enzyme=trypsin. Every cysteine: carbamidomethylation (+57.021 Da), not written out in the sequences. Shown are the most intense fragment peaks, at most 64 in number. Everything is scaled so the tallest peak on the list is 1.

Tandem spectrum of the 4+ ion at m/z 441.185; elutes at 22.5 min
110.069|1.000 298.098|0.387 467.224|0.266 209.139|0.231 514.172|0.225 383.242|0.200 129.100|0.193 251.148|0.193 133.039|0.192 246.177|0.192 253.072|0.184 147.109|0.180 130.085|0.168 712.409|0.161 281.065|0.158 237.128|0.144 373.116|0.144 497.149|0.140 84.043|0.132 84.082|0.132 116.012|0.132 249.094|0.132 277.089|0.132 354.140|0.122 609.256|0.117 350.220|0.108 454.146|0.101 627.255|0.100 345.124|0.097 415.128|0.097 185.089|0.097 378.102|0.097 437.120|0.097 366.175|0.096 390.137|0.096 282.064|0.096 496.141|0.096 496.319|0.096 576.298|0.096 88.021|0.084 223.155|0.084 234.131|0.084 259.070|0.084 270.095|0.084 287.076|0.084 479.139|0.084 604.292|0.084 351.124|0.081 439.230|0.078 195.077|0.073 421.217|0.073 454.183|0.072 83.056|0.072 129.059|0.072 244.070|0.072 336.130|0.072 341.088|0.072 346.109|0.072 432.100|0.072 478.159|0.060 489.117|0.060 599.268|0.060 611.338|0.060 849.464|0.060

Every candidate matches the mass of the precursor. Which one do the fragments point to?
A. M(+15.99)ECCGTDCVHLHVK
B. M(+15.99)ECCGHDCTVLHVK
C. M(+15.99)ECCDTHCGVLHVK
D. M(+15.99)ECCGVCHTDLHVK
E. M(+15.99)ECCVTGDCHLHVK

D, namely M(+15.99)ECCGVCHTDLHVK. Matched fragment ions of the b and y series: 6 for A, 6 for B, 6 for C, 9 for D and 6 for E.

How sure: 99%
Fragment ions: 84.043: immonium E-H2O, 84.082: immonium K-NH3, 110.069: immonium H, 129.100: y1-H2O, 130.085: y1-NH3, 147.109: y1, 246.177: y2, 249.094: a2, 259.070: b2-H2O, 277.089: b2, 336.130: internal HTD-H2O, 350.220: internal LHV, 354.140: internal HTD, 366.175: internal DLH, 373.116: b3-CH4SO, 383.242: y3, 437.120: b3, 454.183: internal GVCH, 467.224: internal HTDL, 496.319: y4, 514.172: internal CHTD, 611.338: y5, 712.409: y6, 849.464: y7